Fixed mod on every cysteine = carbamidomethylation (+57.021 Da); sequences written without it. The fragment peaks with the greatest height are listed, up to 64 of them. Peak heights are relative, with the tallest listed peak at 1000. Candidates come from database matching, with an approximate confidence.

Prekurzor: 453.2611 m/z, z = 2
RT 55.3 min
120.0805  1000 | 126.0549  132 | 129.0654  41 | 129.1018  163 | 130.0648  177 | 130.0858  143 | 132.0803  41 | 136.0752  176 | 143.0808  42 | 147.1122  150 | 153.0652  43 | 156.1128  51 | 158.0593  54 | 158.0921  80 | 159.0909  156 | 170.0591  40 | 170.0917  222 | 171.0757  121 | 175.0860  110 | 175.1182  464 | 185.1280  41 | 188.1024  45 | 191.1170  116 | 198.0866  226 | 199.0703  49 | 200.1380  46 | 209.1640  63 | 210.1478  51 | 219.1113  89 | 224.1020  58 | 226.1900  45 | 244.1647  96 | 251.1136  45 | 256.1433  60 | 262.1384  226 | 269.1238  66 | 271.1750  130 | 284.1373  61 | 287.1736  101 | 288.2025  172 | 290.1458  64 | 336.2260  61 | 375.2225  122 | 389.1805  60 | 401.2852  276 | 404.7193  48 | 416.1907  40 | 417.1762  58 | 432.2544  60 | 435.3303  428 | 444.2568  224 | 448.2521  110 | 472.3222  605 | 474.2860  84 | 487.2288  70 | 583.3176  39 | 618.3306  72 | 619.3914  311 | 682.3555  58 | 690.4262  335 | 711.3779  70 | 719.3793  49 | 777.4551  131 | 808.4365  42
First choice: QSAFAILR (confidence 99%)
Mods: none
Calculated mass: 904.5131 Da
Precursor mass error: -6.0 ppm
Intensity explained: 53%
Bonds covered: 7 of 7
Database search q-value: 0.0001
Protein match: Small subunit processome component 20 homolog (Utp20, Q5XG71)
Residues the ladder does not order: none
Explained peaks:
mz,ion
120.0805,imm. F
472.3222,y4
175.1182,y1
690.4262,y6
619.3914,y5
401.2852,y3
198.0866,b2-H2O
444.2568,p-H2O^2
288.2025,y2
777.4551,y7
271.1750,y2-NH3
191.1170,int. AF-CO
219.1113,int. AF
158.0921,y1-NH3
487.2288,b5-H2O
269.1238,b3-H2O
417.1762,b4-NH3
199.0703,b2-NH3
188.1024,a2
185.1280,int. AI
416.1907,b4-H2O

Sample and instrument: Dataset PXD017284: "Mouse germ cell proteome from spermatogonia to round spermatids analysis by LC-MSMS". Taxonomy: Mus musculus. Cleaved with trypsin. The peptide ions were fragmented by HCD; the mass spectrometer was Q Exactive HF.